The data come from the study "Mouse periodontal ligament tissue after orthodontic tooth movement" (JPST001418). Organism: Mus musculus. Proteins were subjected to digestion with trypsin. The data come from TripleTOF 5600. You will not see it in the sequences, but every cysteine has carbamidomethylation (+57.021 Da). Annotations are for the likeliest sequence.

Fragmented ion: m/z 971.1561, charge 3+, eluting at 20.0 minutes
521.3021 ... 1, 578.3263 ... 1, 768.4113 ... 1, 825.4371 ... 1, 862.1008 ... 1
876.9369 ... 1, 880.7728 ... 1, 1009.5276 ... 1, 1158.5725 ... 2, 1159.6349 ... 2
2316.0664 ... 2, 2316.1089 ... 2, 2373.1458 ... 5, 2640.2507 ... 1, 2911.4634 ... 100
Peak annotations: none made
Best match: no peptide assigned
Precursor neutral mass: 2910.446 Da